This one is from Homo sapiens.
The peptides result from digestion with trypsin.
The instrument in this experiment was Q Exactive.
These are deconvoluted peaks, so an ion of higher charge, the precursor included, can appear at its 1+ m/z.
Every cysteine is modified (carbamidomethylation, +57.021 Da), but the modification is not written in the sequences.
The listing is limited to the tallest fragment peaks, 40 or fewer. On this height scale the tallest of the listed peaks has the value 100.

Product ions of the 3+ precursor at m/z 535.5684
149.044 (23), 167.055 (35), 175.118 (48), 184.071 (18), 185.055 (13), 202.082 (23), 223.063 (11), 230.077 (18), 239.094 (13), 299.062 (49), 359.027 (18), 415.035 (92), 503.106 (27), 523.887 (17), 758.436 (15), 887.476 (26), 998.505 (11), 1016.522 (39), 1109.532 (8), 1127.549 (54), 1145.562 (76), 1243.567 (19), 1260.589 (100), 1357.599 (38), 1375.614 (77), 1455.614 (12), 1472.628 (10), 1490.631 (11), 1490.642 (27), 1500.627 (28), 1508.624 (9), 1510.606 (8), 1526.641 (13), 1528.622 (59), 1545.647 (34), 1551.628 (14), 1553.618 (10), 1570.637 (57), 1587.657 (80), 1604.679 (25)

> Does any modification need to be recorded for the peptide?
No, nothing to report.

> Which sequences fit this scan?
- NDDDEEEAARERR - very high

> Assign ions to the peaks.
  1260.589 y10
  1375.614 y11
  1145.562 y9
  1127.549 y9-H2O
  175.118 y1
  1016.522 y8
  1357.599 y11-H2O
  1490.642 y12
  887.476 y7
  1604.679 parent
  202.082 a2
  1243.567 y10-NH3
  230.077 b2
  758.436 y6
  998.505 y8-H2O
  1472.628 y12-H2O

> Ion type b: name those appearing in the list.
b2.

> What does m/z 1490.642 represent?
m/z 1490.642 is due to y12, that is, the last 12 residues (DDDEEEAARERR), charge 1+.

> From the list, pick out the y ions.
y1, y6, y7, y8, y9, y10, y11 and y12.

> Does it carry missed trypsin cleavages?
The missed-cleavage count is 2, with no cut after R10 and R12.